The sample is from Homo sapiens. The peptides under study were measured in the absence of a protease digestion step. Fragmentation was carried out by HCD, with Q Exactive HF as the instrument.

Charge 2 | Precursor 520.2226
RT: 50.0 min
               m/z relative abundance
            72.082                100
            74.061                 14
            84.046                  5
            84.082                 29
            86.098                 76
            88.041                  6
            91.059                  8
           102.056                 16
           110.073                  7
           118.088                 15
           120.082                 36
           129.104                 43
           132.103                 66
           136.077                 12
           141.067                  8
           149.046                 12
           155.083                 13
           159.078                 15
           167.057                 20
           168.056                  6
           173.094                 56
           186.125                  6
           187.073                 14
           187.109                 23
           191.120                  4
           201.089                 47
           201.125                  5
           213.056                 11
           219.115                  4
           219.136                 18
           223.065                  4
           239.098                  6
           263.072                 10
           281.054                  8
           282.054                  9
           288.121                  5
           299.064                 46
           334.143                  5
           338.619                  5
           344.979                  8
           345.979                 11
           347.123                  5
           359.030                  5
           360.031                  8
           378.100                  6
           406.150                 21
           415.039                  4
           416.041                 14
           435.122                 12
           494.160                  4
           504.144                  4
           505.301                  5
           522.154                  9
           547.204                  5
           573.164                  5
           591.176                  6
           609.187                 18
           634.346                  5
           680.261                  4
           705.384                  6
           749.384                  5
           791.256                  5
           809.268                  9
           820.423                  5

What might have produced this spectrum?
AESSGDM[Oxidation]DVL
Confidence: 99%

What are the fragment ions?
72.082 immonium V, 86.098 immonium L/I, 132.103 y1, 173.094 a2, 201.089 b2, 102.056 immonium E, 435.122 GDM[Oxidation]D internal, 809.268 b8, 88.041 immonium D, 378.100 DM[Oxidation]D internal, 347.123 SSGD internal, 84.046 immonium E-18, 288.121 b3, 547.204 b6, 791.256 b8-18

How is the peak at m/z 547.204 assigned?
Ion b6 is the peak at m/z 547.204: the first 6 residues (AESSGD), charge 1+.